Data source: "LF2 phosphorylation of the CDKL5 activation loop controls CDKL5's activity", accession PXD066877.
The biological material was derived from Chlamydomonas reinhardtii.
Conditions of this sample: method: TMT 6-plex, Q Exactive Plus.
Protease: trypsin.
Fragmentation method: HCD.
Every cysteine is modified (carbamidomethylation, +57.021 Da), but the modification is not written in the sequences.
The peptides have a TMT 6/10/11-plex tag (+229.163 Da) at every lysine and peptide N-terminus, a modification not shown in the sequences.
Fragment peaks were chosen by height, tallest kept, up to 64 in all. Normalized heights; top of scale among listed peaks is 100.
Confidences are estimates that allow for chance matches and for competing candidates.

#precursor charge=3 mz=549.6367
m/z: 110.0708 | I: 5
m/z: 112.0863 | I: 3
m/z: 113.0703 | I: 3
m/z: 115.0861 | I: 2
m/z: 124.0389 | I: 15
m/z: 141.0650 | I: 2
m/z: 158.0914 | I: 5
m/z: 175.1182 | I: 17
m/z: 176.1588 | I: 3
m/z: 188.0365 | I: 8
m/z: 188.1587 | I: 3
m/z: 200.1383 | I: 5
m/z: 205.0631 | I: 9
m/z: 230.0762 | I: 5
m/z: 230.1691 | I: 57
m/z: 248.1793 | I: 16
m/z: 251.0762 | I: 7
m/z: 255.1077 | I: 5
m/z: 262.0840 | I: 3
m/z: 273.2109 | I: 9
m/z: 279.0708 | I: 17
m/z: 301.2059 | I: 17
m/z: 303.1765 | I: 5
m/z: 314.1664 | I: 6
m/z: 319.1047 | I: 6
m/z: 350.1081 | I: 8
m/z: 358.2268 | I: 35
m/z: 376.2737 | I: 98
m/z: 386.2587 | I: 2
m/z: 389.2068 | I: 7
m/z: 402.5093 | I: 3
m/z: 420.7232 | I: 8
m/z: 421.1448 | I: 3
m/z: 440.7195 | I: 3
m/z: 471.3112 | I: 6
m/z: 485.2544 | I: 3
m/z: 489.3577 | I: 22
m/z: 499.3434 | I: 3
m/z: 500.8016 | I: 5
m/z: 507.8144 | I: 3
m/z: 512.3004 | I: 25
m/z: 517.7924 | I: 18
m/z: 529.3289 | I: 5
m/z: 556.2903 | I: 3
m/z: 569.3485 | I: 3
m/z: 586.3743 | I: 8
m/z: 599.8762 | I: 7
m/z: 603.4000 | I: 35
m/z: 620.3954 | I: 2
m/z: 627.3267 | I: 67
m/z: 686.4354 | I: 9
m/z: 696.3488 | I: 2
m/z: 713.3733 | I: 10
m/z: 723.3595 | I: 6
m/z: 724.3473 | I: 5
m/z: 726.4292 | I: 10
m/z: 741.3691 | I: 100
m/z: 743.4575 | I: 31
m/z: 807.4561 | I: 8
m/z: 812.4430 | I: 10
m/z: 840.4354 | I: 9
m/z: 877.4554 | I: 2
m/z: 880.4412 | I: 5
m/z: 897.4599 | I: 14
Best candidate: AGPGDNVGM[Oxidation]NIK
How sure: secure
Runners-up: none
Modified residues: oxidation on M9; Chemical formula: C64[13C]8H121N17[15N]2O22S; Explained intensity: 71%; Backbone bonds with an ion: 10 of 11; Precursor neutral mass: 1645.888 Da; Residues whose order the peaks leave open: P3-G4
Fragment matches: [(205.06, "int(GM[Oxidation])"), (230.08, "int(DN)"), (230.17, "whole tag"), (262.08, "int(M[Oxidation]N)"), (273.21, "a1"), (301.21, "b1"), (319.10, "int(GM[Oxidation]N)"), (358.23, "b2"), (376.27, "y1"), (489.36, "y2"), (512.30, "b4"), (586.37, "y3-NH3"), (603.40, "y3"), (627.33, "b5"), (686.44, "y4-CH4SO"), (713.37, "a6"), (723.36, "b6-H2O"), (724.35, "b6-NH3"), (741.37, "b6"), (743.46, "y5-CH4SO"), (807.46, "y5"), (812.44, "a7"), (840.44, "b7"), (897.46, "b8")]